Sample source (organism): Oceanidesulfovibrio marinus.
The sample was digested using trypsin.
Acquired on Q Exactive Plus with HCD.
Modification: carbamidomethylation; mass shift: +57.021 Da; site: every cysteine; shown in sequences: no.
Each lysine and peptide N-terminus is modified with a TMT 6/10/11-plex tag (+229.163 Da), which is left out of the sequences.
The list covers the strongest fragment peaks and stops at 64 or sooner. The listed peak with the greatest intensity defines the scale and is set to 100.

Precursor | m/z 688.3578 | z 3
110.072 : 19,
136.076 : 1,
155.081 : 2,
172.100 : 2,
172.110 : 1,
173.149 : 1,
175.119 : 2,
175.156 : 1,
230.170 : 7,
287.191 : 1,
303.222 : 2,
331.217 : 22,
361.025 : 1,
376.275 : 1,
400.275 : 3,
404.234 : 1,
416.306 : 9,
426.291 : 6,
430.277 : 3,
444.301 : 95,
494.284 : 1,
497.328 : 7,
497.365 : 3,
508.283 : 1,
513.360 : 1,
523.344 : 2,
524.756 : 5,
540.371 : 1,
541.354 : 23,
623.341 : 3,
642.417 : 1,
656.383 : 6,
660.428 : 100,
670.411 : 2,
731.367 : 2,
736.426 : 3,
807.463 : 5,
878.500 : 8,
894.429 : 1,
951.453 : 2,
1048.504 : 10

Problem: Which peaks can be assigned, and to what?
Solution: {"175.119": "y(1) +R", "430.277": "y(4) +AAL", "731.367": "y(7) +GED", "894.429": "y(8) +Y", "951.453": "y(9) +G", "1048.504": "y(10) +P", "524.756": "y(10)^2", "623.341": "b(3) +YMV", "736.426": "b(4) +L", "807.463": "b(5) +A", "878.500": "b(6) +A", "508.283": "b(7)^2 +H", "110.072": "imm(H)", "136.076": "imm(Y)", "230.170": "tag ion"}

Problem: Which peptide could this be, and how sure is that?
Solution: YMVLAAHPGYGEDAALR [99%]

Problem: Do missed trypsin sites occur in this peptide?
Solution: The peptide contains none.

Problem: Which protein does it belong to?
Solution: Tetratricopeptide repeat-containing protein (E8L03_17825, A0ABX6NLT9), residues 1015 to 1031 (shared; other genes: 1).

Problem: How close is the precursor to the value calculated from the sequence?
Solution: The calculated m/z comes out at 688.3576, for an error of +0.3 ppm.